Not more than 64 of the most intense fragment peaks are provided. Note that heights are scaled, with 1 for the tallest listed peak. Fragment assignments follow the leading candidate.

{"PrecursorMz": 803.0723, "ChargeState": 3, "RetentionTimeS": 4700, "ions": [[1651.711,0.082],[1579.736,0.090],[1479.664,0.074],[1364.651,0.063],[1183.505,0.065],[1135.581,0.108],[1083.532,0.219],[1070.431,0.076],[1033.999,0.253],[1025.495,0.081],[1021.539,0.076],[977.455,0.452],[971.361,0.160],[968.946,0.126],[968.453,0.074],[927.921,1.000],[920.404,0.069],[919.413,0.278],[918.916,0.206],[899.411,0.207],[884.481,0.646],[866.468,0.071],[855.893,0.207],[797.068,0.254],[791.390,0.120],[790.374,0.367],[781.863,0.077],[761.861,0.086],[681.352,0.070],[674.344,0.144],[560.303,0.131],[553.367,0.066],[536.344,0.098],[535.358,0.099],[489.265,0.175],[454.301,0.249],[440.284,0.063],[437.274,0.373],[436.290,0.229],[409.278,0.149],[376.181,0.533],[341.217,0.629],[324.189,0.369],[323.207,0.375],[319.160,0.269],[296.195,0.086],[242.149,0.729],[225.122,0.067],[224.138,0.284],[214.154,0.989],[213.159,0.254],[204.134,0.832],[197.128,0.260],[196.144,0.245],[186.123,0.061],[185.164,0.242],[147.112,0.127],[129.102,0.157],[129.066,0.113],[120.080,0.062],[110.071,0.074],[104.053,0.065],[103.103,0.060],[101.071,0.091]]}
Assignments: 147.112 -> y1+ +K, 204.134 -> y2+ +G, 319.160 -> y3+ +N(+0.98), 376.181 -> y4+ +G, 489.265 -> y5+ +L, 560.303 -> y6+ +A, 674.344 -> y7+ +N, 884.481 -> y9+ +PL, 1021.539 -> y10+ +H, 1135.581 -> y11+ +N, 1364.651 -> y13+ +ND, 761.861 -> y15++ +GT, 1579.736 -> y16+ +G, 790.374 -> y16++, 855.893 -> y17++ +M, 899.411 -> y18++ +S, 927.921 -> y19++ +G, 977.455 -> y20++ +V, 1033.999 -> y21++ +L, 1083.532 -> y22++ +V, 242.149 -> b2+ +QI, 341.217 -> b3+ +V, 454.301 -> b4+ +L, 553.367 -> b5+ +V, 129.102 -> y1-H2O+, 186.123 -> y2-H2O+, 781.863 -> y16-NH3++, 918.916 -> y19-H2O++, 919.413 -> y19-NH3++, 968.453 -> y20-H2O++, 968.946 -> y20-NH3++, 224.138 -> b2-H2O+, 225.122 -> b2-NH3+, 323.207 -> b3-H2O+, 324.189 -> b3-NH3+, 436.290 -> b4-H2O+, 437.274 -> b4-NH3+, 535.358 -> b5-H2O+, 536.344 -> b5-NH3+, 101.071 -> a1+, 214.154 -> a2+, 797.068 -> precursor-H2O+++, 185.164 -> int(IV-CO), 213.159 -> int(IV), 104.053 -> immonium M, 110.071 -> immonium H
Best match: QIVLVGSMGGTNDNHPLNALGN(+0.98)GK 99%
Molecular formula: C101H167N31O35S
Matched intensity: 87%
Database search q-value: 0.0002
Protein: NAD(P)-binding domain-containing protein (AXG93_3437s1150, A0A176W1I1)
Position in protein: 224-247
Species: Marchantia polymorpha
Order taken from the database: Q1-I2, G10-T11, N12-D13, P16-L17

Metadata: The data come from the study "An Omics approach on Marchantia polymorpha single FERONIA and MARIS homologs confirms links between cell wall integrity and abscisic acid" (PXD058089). This sample is of Marchantia polymorpha origin. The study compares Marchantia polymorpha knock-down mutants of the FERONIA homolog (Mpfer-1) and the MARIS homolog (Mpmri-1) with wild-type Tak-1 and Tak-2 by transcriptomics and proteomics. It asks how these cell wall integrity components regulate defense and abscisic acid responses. Experimental condition: run type: fraction series; material: thallus with rhizoids; pooled conditions: Tak-1, Tak-2, Mpfer-1, Mpmri-1; extract: strong cation exchange fractionation; fraction: SCX fraction 7. The peptides result from digestion with trypsin. Fragmentation by HCD; spectra measured on Q Exactive Plus.